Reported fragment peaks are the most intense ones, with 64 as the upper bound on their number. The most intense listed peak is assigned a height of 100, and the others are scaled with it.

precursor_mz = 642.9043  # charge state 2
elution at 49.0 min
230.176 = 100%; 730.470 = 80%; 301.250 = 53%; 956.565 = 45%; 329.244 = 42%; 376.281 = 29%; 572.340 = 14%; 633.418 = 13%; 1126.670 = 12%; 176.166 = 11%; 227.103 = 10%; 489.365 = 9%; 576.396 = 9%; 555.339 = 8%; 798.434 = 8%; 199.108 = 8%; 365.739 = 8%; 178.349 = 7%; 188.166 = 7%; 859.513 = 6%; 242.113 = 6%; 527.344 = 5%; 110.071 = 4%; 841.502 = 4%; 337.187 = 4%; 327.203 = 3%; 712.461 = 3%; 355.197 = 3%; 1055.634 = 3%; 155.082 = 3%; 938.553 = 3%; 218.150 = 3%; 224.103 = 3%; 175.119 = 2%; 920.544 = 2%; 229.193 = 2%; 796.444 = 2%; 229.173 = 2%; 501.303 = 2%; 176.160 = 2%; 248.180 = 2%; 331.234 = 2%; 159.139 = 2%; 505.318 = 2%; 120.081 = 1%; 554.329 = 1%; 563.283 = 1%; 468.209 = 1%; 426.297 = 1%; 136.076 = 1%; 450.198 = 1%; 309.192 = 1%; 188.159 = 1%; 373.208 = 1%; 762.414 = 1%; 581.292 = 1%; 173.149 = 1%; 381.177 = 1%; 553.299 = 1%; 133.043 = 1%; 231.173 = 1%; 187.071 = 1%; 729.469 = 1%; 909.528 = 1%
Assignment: (+229.16)-VPEPGSIK(+229.16), probability 0.90
Mods: a TMT 6/10/11-plex tag on the N-terminus and a TMT 6/10/11-plex tag on K8
Formula: C53[13C]8H103N11[15N]2O16
Precursor error: +6.7 ppm
Intensity explained: 62%
Source protein: Small proline-rich protein 3 (SPRR3, Q9UBC9)
Species: Homo sapiens
Measured neutral mass: 1283.794 Da
Peak annotations: 730.470: y5; 301.250: a1; 956.565: y7; 329.244: b1; 376.281: y1; 633.418: y4; 227.103: internal-PE; 489.365: y2; 576.396: y3; 555.339: b3; 199.108: internal-PE-CO; 365.739: y5++; 859.513: y6; 242.113: internal-PGS; 527.344: a3; 841.502: y6-H2O; 712.461: y5-H2O; 355.197: internal-PGSI; 155.082: internal-PG; 938.553: y7-H2O; 224.103: internal-PGS-H2O; 796.444: b6; 468.209: internal-PEPGS; 426.297: b2; 381.177: internal-PEPG; 909.528: b7

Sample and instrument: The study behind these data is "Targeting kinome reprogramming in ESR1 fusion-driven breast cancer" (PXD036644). The study's record names Homo sapiens and Mus musculus. The sample: material: patient-derived xenograft tumor; clinical group: ER-positive breast cancer; fraction: 04. The proteins underwent trypsin digestion. Fragment spectra were generated by HCD and measured on LTQ Orbitrap.